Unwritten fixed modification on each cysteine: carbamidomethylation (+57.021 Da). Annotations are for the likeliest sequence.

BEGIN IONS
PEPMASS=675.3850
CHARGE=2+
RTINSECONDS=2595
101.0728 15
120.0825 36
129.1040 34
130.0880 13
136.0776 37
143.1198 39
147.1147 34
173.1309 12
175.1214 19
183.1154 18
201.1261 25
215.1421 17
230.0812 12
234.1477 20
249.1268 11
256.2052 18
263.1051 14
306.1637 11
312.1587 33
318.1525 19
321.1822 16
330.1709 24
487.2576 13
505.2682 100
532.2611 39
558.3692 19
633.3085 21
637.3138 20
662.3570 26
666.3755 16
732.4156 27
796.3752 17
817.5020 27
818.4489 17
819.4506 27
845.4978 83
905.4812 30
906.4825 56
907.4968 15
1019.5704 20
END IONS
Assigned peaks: 129.1040 [y1-H2O+], 130.0880 [y1-NH3+], 136.0776 [imm Y], 147.1147 [y1+], 234.1477 [y2+], 321.1822 [y3+], 487.2576 [y5-H2O+], 505.2682 [y5+], 666.3755 [precursor-H2O++], 732.4156 [b6+], 817.5020 [a7+], 845.4978 [b7+]
Match: YRDILAIPSSSK
Posterior probability: 90%
PTMs: none; Matched intensity: 40%; From protein: RNA polymerase factor sigma-54 (rpoN, A0AAW9K617); Position in protein: 435-446; Neutral mass: 1348.755 Da; Stretches of unproven order: Y1-A6, P8-S9
Probable co-eluting peptide: ISELSGVSADTIR, charge 2, m/z 674.37; its peaks: 175.1214 [y1+], 201.1261 [b2+], 330.1709 [b3+], 662.3570 [y6+], 818.4489 [y8+], 905.4812 [y9+]

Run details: Sample conditions: material: bacterial cells; medium: meat simulation medium; time: exponential growth phase. The digestion used trypsin. The instrument was Q Exactive HF-X, and the fragmentation method was HCD.